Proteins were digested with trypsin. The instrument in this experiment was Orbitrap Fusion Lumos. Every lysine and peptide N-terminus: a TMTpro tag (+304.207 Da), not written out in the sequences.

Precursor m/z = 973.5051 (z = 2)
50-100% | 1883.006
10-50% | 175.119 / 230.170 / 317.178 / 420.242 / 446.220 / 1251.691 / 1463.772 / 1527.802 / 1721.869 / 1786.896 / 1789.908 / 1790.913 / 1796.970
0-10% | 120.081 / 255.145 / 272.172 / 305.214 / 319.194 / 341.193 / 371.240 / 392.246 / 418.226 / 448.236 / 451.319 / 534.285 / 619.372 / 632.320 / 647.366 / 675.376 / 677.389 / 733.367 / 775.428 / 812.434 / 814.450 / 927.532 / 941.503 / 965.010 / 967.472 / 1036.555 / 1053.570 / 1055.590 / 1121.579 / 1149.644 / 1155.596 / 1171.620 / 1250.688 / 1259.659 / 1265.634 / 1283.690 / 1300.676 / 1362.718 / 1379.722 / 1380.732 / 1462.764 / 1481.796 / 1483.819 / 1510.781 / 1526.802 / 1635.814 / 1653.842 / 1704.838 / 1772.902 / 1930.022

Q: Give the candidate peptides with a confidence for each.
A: DM[Oxidation]ETIGFAVYQVPR - 0.99

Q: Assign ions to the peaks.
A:
immonium F 120.08
y1 175.12
y2-NH3 255.15
y2 272.17
whole tag 305.21
y3 371.24
a1 392.25
b1 420.24
b3-CH4SO 632.32
b4-CH4SO 733.37
precursor-CH4SO^2 941.50
b6 967.47
y9 1036.56
b8-CH4SO 1121.58
y10 1149.64
y11 1250.69
y12 1379.72
y13-CH4SO 1462.76

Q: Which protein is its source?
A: Calpain-1 catalytic subunit (Capn1, O35350), residues 437 to 450.

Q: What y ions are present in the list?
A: y1, y2, y3, y9, y10, y11 and y12.